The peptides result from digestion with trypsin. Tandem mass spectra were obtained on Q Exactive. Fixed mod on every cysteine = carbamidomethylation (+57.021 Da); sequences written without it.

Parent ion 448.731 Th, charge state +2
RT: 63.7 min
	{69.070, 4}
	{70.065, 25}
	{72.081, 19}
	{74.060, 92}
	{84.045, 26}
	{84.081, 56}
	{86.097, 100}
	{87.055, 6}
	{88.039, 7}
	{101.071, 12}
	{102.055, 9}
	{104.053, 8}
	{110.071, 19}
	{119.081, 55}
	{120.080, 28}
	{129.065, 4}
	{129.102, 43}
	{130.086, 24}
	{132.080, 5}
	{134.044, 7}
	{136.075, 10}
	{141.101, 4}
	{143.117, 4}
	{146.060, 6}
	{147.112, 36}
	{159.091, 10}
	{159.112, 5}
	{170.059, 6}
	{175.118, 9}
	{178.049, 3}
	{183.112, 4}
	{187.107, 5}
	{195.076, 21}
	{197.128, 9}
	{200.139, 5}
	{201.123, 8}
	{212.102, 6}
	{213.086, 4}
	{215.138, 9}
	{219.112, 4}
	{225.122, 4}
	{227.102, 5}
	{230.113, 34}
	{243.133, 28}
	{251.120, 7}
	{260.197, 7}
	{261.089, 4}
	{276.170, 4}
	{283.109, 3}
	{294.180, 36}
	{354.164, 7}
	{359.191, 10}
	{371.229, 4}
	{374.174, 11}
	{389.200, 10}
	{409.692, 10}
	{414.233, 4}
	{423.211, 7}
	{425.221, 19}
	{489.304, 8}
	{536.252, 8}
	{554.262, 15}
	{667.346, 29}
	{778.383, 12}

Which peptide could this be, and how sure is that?
TQLEMFK (99%)

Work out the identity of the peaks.
74.060 (a1); 84.045 (E-H2O immonium); 84.081 (K-NH3 immonium); 86.097 (L/I immonium); 101.071 (Q immonium); 102.055 (E immonium); 104.053 (M immonium); 120.080 (F immonium); 129.102 (y1-H2O); 130.086 (y1-NH3); 147.112 (y1); 212.102 (b2-H2O); 213.086 (b2-NH3); 215.138 (int LE-CO); 225.122 (int LE-H2O); 230.113 (b2); 243.133 (int LE); 261.089 (int EM); 276.170 (y2-H2O); 294.180 (y2); 374.174 (int LEM); 389.200 (y6-H2O^2+); 425.221 (y3); 536.252 (y4-H2O); 554.262 (y4); 667.346 (y5); 778.383 (y6-NH3)

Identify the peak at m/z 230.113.
m/z 230.113 represents b2, namely the first 2 residues (TQ), charge 1+.

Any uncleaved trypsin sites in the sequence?
No missed cleavages.

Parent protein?
NDUFA10 (MEDL_625, A0A8S3PP27), residues 159 to 165.

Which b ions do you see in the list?
b2.